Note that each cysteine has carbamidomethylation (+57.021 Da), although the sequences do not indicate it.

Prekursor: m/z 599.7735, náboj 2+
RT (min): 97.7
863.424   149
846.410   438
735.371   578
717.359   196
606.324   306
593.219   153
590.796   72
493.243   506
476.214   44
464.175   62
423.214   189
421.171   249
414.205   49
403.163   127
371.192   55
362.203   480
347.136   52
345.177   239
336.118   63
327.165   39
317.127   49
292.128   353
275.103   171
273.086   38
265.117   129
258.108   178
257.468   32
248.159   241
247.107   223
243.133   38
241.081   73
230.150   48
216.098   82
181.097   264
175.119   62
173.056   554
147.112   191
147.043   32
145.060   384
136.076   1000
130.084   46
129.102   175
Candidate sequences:
- [Carbamyl]-EYQELMNTK - good, 90%
Modified residues: carbamylation on the N-terminus; Molecular formula: C50H79N13O19S; Error: -1.0 ppm; Intensity explained: 85%; Cleavages seen: 8 of 8; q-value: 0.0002; Organism: Homo sapiens; Precursor neutral mass: 1197.532 Da
Labelled peaks: 136.076 (immonium Y), 735.371 (y6), 173.056 (b1), 493.243 (y4), 362.203 (y3), 846.410 (y7-NH3), 145.060 (a1), 292.128 (YQ internal), 606.324 (y5), 421.171 (YQE internal), 248.159 (y2), 345.177 (y3-NH3), 717.359 (y6-H2O), 147.112 (y1), 423.214 (y7-H2O++), 258.108 (QE internal), 129.102 (y1-H2O), 593.219 (b4), 863.424 (y7), 403.163 (YQE-H2O internal), 216.098 (NT internal), 336.118 (b2), 464.175 (b3), 371.192 (QEL internal), 347.136 (MNT internal), 230.150 (y2-H2O), 130.084 (y1-NH3), 476.214 (y4-NH3), 243.133 (EL internal)

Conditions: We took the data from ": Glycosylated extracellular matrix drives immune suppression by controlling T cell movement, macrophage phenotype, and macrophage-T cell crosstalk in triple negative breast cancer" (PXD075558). Taxon: Homo sapiens. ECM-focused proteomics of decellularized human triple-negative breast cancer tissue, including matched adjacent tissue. Enzyme: trypsin. Measurements were performed with Q Exactive as the instrument.